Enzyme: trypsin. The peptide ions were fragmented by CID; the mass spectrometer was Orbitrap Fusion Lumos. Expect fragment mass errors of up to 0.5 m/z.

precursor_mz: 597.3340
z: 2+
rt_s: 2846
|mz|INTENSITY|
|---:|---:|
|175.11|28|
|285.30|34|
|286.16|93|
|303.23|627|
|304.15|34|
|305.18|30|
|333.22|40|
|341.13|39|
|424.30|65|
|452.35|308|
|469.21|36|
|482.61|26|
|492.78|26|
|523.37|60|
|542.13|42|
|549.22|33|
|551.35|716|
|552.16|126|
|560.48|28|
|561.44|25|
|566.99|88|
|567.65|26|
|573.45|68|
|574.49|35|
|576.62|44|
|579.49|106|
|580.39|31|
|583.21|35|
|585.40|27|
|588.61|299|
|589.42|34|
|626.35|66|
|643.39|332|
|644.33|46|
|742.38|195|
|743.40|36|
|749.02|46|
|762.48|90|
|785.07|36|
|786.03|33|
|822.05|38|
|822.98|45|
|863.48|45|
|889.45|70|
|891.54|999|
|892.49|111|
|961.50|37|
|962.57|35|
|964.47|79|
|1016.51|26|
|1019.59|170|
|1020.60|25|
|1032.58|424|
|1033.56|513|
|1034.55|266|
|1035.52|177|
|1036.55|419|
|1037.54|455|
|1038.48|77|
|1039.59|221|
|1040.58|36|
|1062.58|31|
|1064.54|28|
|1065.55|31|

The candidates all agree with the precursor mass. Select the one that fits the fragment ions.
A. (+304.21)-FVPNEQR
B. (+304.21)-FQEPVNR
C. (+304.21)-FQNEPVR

(A)

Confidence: 90%
Assignments:
175.11 → y1
303.23 → y2
643.39 → y5
742.38 → y6
452.35 → b1
551.35 → b2
762.48 → b4
891.54 → b5
1019.59 → b6
285.30 → y2-H2O
286.16 → y2-NH3
626.35 → y5-NH3
424.30 → a1
523.37 → a2
588.61 → p-H2O++
552.16 → b2 13C
644.33 → y5 13C
743.40 → y6 13C
892.49 → b5 13C
1020.60 → b6 13C